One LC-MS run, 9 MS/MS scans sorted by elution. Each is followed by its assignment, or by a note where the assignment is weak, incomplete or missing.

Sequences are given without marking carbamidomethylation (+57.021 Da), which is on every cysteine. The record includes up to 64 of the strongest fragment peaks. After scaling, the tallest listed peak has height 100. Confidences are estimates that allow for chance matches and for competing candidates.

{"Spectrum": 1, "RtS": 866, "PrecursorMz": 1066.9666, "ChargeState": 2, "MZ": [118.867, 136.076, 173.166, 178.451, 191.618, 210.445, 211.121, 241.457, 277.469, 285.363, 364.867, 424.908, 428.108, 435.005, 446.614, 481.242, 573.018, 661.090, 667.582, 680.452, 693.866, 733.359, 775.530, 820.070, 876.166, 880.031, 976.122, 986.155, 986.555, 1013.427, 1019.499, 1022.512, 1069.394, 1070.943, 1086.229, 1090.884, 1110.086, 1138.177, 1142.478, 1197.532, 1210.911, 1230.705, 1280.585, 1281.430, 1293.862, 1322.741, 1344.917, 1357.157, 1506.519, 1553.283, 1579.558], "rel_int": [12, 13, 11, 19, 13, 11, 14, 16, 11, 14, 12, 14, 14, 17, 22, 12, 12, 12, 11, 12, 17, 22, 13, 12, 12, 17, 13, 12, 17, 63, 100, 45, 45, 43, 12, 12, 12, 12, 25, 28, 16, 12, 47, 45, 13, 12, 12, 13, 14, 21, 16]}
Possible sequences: unassigned

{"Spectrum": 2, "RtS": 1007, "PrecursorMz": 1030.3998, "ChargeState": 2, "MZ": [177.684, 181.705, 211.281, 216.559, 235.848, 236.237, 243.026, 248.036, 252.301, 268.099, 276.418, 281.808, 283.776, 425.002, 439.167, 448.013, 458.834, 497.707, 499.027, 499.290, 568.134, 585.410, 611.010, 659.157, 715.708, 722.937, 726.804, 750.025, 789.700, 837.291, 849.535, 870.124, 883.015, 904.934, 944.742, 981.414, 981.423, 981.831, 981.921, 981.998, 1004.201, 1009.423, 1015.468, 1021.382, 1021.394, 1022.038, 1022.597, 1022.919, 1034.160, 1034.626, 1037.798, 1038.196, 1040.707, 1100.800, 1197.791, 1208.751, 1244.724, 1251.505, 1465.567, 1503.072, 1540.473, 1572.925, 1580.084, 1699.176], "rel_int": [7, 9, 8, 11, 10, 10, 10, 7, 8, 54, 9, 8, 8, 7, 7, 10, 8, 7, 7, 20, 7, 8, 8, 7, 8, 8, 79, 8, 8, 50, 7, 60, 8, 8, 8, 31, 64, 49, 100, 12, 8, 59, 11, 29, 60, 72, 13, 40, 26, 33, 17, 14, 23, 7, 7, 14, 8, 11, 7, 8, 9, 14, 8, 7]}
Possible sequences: unidentified

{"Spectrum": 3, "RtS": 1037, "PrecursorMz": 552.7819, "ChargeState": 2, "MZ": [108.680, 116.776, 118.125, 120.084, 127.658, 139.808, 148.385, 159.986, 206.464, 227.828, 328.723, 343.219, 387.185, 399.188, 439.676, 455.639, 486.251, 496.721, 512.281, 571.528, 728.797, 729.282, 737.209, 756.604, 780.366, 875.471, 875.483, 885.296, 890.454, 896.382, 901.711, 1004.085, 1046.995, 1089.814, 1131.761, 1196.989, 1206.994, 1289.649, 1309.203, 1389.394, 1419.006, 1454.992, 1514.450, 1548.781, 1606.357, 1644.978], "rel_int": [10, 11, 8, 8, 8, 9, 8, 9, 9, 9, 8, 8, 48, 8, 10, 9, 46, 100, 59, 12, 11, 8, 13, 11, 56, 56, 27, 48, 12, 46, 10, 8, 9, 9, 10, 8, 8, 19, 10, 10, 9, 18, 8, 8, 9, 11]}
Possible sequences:
- VDTAIAEETR, weak
Fragment annotation: b4 (387.185); y8 (890.454)

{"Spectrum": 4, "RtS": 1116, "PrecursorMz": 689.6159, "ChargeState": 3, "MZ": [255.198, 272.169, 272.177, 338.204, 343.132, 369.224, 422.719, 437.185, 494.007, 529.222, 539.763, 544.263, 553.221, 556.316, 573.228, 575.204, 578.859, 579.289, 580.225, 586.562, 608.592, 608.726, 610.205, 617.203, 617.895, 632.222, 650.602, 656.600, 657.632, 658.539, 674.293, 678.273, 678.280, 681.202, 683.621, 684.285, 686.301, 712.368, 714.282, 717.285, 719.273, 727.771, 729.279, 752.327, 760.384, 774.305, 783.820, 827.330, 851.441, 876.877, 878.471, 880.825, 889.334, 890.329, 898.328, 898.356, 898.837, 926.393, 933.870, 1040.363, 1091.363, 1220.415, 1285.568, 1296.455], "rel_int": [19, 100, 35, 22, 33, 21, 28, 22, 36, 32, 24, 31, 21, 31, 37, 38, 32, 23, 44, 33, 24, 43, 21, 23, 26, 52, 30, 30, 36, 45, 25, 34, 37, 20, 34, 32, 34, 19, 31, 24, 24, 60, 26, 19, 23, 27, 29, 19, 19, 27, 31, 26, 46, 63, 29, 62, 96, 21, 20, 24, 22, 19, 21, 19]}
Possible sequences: unknown

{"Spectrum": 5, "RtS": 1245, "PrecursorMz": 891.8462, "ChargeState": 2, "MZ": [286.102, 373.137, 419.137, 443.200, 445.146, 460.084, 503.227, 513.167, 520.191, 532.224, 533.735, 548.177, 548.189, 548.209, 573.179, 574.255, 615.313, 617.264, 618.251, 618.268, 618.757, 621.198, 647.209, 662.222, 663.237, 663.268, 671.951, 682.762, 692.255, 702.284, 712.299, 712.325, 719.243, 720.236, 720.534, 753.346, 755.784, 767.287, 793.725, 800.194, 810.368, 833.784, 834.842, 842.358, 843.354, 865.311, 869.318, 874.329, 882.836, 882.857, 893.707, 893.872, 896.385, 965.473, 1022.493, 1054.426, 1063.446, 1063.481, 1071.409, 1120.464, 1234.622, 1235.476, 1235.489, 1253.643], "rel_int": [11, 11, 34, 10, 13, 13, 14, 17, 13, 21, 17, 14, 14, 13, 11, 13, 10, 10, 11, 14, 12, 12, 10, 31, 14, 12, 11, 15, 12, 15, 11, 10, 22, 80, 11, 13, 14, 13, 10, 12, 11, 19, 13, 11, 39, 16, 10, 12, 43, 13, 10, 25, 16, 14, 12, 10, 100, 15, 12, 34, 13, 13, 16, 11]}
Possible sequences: unknown

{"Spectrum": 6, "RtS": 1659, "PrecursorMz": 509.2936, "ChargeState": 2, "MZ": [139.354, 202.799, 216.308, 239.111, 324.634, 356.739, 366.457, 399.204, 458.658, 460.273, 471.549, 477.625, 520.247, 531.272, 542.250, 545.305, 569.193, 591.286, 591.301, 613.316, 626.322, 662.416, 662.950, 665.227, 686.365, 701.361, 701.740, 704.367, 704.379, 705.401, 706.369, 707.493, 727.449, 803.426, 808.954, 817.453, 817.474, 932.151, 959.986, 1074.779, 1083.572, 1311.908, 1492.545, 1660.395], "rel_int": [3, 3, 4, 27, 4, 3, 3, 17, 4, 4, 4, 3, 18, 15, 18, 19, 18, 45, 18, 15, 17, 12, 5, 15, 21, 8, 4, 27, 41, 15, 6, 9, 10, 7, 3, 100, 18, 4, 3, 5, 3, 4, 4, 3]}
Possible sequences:
- TVLIACNVK, strong
PTMs: only the fixed ones
Residues the ladder does not order: T1-V2, C6-K9
Fragment annotation: y4 (520.247); y5 (591.286); y6 (704.379); y7 (817.453)

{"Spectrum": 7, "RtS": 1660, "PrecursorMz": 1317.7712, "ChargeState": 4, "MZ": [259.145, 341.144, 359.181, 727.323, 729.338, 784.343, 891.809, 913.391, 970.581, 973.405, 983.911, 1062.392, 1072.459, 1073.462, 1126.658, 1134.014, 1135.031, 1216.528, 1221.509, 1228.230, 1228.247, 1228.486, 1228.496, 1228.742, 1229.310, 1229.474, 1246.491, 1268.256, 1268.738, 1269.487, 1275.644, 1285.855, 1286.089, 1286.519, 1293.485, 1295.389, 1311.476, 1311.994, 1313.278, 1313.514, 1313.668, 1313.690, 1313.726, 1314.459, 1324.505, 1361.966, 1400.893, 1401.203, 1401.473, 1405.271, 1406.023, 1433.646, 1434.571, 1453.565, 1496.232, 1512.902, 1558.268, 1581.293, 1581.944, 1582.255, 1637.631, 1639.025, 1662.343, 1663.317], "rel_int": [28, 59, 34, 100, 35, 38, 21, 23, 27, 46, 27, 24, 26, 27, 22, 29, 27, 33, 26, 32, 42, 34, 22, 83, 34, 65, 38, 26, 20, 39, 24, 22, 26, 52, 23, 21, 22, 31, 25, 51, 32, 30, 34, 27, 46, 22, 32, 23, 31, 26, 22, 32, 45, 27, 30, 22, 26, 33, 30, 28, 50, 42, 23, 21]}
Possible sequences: unassigned

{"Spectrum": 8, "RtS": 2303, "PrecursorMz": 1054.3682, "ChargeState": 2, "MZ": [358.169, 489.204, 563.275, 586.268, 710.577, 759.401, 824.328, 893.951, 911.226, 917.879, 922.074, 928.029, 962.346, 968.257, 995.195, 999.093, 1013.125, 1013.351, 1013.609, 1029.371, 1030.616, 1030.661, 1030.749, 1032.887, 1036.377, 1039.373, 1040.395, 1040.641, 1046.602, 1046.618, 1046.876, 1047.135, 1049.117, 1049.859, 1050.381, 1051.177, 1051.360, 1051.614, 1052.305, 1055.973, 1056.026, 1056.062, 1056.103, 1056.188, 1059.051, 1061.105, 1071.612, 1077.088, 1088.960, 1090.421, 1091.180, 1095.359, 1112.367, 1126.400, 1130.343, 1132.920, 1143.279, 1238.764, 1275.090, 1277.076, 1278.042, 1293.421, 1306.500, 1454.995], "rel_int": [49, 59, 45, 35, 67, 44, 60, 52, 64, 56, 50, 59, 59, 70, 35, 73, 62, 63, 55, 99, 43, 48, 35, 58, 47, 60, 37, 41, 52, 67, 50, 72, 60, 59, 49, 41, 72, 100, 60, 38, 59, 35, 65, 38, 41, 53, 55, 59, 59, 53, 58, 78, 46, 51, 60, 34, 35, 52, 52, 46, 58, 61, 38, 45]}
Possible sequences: none found

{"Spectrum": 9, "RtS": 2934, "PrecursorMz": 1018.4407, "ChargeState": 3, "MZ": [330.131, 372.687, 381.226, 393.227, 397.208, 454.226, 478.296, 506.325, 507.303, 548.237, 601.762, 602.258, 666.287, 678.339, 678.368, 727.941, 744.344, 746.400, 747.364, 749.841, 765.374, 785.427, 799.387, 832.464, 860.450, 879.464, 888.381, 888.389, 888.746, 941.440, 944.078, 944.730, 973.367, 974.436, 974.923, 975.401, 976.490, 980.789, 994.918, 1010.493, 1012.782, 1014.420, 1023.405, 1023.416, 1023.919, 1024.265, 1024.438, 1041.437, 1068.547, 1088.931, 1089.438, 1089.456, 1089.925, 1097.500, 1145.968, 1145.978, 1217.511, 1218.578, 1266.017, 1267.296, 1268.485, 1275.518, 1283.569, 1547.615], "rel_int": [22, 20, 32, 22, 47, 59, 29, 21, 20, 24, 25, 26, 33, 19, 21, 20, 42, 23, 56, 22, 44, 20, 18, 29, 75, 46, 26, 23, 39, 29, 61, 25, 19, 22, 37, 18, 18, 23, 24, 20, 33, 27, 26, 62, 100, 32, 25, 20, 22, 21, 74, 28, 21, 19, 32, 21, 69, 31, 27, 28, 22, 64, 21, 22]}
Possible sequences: unassigned

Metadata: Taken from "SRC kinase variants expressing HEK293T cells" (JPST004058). Species of origin: Homo sapiens. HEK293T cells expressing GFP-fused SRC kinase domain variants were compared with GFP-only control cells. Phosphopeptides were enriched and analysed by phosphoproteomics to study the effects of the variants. Conditions of this sample: strain: HEK293T; material: cell lysate; extract: TiO2 phosphopeptide enrichment. The digesting enzyme was trypsin.